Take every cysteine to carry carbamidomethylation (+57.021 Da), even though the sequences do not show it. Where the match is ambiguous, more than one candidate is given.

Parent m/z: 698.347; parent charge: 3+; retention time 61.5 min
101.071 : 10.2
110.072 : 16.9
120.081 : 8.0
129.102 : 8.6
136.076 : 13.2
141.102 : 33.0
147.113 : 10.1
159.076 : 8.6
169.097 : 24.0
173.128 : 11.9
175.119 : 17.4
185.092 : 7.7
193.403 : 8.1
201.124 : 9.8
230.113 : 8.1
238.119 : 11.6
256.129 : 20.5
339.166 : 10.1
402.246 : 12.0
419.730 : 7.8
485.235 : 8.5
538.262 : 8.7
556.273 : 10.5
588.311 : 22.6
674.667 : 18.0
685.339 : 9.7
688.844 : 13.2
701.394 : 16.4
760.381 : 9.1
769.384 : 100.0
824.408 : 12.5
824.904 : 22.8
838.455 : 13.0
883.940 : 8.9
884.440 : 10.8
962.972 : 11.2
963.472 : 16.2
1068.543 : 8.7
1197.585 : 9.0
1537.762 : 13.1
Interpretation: APSATQPATAETQ[+0.9840]HIADQVR [99%]
Formula: C87H141N27O33; Calculated monoisotopic mass: 2092.0185 Da; Intensity explained: 85%; Cleavages seen: 13 of 19; From protein: Cystatin-B (CSTB, P04080); Species: Homo sapiens; Precursor neutral mass: 2092.019 Da
Peak assignments:
y1	175.119
y3	402.246
y5	588.311
y6	701.394
y7	838.455
y7^2+	419.730
y9	1068.543
y10	1197.585
y12^2+	685.339
y14	1537.762
y14^2+	769.384
y16^2+	883.940
y18^2+	962.972
y19^3+	674.667
b2	169.097
b3	256.129
b6	556.273
y14-H2O^2+	760.381
y15-H2O^2+	824.408
y15-NH3^2+	824.904
b3-H2O	238.119
b6-H2O	538.262
a2	141.102
int(SA)	159.076
int(PS)	185.092
int(TQ)	230.113
int(PSATQ)	485.235
Q immonium	101.071
H immonium	110.072
y16^2+ isotope	884.440
y18^2+ isotope	963.472

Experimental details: Species sampled: Homo sapiens. Sample conditions: material: saliva; clinical group: healthy; fraction: 7. Fragmentation | HCD.